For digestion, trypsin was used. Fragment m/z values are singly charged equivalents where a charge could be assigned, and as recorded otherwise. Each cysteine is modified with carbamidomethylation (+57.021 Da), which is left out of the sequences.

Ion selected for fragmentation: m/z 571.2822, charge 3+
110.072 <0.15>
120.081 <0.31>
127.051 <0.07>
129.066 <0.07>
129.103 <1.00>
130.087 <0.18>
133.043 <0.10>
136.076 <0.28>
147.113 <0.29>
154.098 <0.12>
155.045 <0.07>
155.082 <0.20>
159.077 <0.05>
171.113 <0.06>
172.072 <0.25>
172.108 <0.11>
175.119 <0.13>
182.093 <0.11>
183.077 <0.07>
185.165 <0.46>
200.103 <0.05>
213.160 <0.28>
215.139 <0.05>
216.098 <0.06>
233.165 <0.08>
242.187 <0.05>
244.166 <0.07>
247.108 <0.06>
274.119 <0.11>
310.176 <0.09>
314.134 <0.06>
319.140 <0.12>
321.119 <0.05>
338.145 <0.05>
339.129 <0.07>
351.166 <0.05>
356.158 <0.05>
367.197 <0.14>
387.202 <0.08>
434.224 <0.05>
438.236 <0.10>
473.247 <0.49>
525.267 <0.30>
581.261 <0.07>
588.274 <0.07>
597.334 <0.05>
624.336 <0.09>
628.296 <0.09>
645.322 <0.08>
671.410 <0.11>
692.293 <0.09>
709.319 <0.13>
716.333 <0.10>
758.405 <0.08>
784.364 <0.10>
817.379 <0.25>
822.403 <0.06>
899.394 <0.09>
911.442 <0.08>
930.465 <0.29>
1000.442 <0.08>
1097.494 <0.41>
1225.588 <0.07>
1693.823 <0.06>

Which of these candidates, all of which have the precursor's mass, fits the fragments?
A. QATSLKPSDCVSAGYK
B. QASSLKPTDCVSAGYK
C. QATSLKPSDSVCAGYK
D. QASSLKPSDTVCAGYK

QASSLKPTDCVSAGYK, candidate B. Matched ions (b and y): 9 for A, 12 for B, 7 for C and 8 for D.

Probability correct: 99%
Annotation:
129.103	y1-H2O
130.087	y1-NH3
133.043	C(cam) immonium
136.076	Y immonium
147.113	y1
172.108	a2
182.093	b2-H2O
183.077	b2-NH3
200.103	b2
216.098	SAG internal
310.176	y2
314.134	PTD internal
356.158	b4-H2O
367.197	y3
438.236	y4
525.267	y5
597.334	b6-H2O
624.336	y6
784.364	y7
899.394	y8
911.442	b9-NH3
1000.442	y9
1097.494	y10
1225.588	y11